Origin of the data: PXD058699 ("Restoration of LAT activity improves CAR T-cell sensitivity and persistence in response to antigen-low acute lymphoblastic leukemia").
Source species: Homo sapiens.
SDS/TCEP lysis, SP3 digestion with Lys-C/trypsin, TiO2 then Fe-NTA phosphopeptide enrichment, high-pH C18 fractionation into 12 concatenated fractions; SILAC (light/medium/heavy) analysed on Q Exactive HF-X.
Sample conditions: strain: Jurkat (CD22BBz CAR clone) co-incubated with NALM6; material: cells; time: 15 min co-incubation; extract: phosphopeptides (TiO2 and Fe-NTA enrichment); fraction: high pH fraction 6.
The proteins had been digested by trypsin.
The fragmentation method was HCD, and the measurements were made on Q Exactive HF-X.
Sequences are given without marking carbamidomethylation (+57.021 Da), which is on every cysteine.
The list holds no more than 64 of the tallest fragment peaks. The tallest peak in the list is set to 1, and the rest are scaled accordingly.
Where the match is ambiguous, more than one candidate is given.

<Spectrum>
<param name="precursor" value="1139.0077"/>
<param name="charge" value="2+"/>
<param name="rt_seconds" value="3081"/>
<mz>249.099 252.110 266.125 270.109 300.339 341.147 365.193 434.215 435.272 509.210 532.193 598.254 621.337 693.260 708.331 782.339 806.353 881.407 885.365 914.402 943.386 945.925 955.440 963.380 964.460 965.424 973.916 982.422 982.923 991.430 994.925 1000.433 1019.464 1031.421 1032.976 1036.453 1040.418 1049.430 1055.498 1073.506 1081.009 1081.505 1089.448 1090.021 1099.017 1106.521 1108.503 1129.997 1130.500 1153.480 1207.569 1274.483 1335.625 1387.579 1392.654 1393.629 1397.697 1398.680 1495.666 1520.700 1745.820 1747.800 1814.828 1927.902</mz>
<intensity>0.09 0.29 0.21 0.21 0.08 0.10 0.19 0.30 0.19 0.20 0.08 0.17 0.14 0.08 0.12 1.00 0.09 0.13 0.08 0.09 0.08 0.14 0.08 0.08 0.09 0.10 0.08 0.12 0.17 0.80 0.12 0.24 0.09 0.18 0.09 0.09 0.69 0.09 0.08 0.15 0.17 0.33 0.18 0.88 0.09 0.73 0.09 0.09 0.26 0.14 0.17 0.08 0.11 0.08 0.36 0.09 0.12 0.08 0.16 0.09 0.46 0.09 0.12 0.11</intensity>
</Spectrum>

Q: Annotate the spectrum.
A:
252.11 b2
365.19 b3
434.22 b4-H3PO4
532.19 b4
598.25 y4
782.34 y6
881.41 y7
885.37 b7
964.46 y18-H3PO4++
1040.42 b19-NH3++
1073.51 b11-H3PO4
1090.02 prec-H3PO4++
1106.52 y9
1130.00 prec-H2O++
1130.50 prec-NH3++
1153.48 b11-H2O
1207.57 y10
1335.63 y12
1392.65 y13
1397.70 b14-H3PO4
1495.67 b14
1520.70 y14
1745.82 y16
1814.83 y17-H3PO4

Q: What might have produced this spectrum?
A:
1. NHLS[+79.9663]PQQGGATPQVPSPCCR[+6.0201] | 0.99

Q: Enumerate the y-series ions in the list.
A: y4, y6, y7, y9, y10, y12, y13, y14 and y16.

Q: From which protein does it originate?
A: Sentrin-specific protease 3 (SENP3, Q9H4L4), residues 166 to 185.

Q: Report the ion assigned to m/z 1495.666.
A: m/z 1495.666 corresponds to b14, i.e. the first 14 residues (NHLSPQQGGATPQV), charge 1+.

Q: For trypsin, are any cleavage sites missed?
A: No site was missed.